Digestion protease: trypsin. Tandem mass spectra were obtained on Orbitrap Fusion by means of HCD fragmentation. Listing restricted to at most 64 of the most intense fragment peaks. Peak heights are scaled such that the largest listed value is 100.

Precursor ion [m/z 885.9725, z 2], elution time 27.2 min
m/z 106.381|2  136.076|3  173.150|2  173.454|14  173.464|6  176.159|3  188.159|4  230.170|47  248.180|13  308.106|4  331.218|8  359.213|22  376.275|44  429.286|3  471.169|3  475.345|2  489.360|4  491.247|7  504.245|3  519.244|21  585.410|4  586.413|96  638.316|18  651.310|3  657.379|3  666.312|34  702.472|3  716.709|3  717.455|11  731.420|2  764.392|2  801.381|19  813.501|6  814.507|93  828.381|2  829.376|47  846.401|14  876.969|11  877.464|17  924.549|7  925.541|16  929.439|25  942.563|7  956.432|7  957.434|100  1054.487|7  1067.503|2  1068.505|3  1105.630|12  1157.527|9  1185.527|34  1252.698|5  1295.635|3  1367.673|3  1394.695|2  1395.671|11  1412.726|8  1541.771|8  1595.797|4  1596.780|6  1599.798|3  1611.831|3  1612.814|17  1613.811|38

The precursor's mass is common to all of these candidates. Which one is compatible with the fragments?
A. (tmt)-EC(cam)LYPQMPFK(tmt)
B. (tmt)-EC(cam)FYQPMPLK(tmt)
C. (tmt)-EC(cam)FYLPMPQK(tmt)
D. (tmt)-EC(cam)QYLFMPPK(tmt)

B. Count of matched b and y ions: 6 for A, 17 for B, 10 for C and 6 for D.

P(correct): 99%
Fragment ions: [(376.275, "y(1)+"), (489.360, "y(2)+"), (586.413, "y(3)+"), (717.455, "y(4)+"), (814.507, "y(5)+"), (942.563, "y(6)+"), (1105.630, "y(7)+"), (1252.698, "y(8)+"), (1412.726, "y(9)+"), (359.213, "b(1)+"), (519.244, "b(2)+"), (666.312, "b(3)+"), (829.376, "b(4)+"), (957.434, "b(5)+"), (1054.487, "b(6)+"), (1185.527, "b(7)+"), (1395.671, "b(9)+"), (925.541, "y(6)-NH3+"), (331.218, "a(1)+"), (491.247, "a(2)+"), (638.316, "a(3)+"), (801.381, "a(4)+"), (929.439, "a(5)+"), (1157.527, "a(7)+"), (1367.673, "a(9)+"), (876.969, "parent-H2O++"), (877.464, "parent-NH3++"), (308.106, "C(cam)F internal"), (471.169, "C(cam)FY internal"), (136.076, "imm Y"), (230.170, "whole tag")]